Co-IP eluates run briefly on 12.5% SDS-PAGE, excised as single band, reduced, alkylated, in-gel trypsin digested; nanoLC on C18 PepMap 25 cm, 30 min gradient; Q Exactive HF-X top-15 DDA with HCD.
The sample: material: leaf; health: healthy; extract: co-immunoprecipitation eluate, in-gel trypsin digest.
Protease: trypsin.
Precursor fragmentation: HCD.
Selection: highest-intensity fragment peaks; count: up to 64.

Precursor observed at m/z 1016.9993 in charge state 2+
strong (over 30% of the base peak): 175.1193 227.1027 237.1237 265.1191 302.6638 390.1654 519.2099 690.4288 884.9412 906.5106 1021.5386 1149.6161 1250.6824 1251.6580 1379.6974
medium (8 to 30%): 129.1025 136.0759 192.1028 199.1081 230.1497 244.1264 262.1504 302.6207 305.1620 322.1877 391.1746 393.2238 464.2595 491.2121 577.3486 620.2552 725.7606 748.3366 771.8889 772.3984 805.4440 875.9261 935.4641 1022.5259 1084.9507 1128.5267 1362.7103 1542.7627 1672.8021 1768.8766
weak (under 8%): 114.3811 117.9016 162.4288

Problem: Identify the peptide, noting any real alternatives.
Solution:
1) YTPEYETKDTDILAAFR (prob. 99%)

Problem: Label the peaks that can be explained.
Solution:
immonium Y: 136.08
y1: 175.12
int TP: 199.11
int PE: 227.10
int TK: 230.15
a2: 237.12
b2: 265.12
y2-NH3: 305.16
y2: 322.19
int PEY: 390.17
y3: 393.22
y4: 464.26
b4: 491.21
int PEYE: 519.21
y5: 577.35
int PEYET: 620.26
y6: 690.43
y13^2: 771.89
y7: 805.44
y15-H2O^2: 875.93
y15^2: 884.94
y8: 906.51
y16^2: 935.46
y9: 1021.54
y10: 1149.62
y11: 1250.68
y12-NH3: 1362.71
y12: 1379.70
y13: 1542.76
y15: 1768.88